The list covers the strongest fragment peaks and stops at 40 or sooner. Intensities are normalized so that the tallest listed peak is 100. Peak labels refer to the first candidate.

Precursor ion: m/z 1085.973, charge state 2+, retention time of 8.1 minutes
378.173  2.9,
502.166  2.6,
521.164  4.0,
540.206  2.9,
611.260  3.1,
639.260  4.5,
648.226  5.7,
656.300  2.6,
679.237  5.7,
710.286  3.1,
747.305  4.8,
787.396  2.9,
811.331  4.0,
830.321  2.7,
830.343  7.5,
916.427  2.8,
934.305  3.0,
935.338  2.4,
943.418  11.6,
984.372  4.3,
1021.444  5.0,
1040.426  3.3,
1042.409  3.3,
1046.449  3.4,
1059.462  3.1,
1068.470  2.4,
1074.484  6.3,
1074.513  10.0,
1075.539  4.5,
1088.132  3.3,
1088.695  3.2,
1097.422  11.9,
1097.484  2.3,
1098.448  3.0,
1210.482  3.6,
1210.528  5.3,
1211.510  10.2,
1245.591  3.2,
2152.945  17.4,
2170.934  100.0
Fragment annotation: y3 378.173; y5 639.260; y6 710.286; y7 811.331; y10 1040.426; y11 1097.422; y12 1210.528; b6 648.226; b7 747.305; b10 1074.513; b13 1245.591; y11-H2O^2+ 540.206; b8-H2O 830.343; b9-H2O 943.418; p 2170.934
Candidate sequences: {"[+57.0215]-ATSNGC[+57.0215]VTIIGGGDTATC[+57.0215]C[+57.0215]AK": "40%", "something unlisted": "60%"}

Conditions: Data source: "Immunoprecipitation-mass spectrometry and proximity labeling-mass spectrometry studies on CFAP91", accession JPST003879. Sample from Mus musculus. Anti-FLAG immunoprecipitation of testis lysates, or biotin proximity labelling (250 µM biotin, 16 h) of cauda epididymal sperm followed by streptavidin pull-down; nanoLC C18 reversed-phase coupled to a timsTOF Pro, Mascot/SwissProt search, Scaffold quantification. Sample details: method: nanoLC-MS/MS, timsTOF Pro. Enzyme: trypsin.